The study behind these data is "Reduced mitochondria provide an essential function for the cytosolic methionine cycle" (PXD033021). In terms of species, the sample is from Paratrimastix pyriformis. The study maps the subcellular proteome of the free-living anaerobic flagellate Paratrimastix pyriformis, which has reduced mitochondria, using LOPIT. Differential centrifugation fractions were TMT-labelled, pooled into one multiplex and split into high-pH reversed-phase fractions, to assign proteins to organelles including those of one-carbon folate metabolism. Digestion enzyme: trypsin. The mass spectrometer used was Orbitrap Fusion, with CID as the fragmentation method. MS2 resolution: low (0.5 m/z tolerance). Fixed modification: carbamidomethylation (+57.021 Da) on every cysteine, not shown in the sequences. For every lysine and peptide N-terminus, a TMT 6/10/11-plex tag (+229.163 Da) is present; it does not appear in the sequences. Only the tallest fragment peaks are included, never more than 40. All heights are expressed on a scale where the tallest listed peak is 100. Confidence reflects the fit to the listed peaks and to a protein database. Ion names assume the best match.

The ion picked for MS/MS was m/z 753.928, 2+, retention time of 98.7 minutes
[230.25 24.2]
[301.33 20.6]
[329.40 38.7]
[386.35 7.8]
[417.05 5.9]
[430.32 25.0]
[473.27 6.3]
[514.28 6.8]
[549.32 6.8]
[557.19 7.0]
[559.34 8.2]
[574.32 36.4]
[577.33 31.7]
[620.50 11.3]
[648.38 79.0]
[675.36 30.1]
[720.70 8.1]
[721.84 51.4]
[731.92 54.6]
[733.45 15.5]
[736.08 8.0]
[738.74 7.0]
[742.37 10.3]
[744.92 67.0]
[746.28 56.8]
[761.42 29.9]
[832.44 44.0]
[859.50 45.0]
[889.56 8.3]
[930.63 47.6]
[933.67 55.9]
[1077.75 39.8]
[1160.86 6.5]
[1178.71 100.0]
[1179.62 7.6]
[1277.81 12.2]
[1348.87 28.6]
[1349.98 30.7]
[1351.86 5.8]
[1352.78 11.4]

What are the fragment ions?
301.33 is a1 | 329.40 is b1 | 430.32 is b2 | 549.32 is a3 | 557.19 is y6-NH3 | 559.34 is b3-H2O | 574.32 is y6 | 577.33 is b3 | 620.50 is a4 | 648.38 is b4 | 675.36 is y7 | 733.45 is a5 | 744.92 is precursor-H2O(2+) | 746.28 is y8 | 761.42 is b5 | 832.44 is b6 | 859.50 is y9 | 930.63 is y10 | 933.67 is b7 | 1077.75 is y11 | 1178.71 is y12 | 1179.62 is y12 iso1

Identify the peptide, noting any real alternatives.
VTFAIATPSASGR
Probability correct: 99%
Could also be: none

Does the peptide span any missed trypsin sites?
The peptide contains none.

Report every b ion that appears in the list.
b1, b2, b3, b4, b5, b6 and b7.

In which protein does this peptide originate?
Versican core protein (PAPYR_8895, A0ABQ8UFD5), residues 2328 to 2340 (shared; other genes: 1).

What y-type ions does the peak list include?
y6, y7, y8, y9, y10, y11 and y12.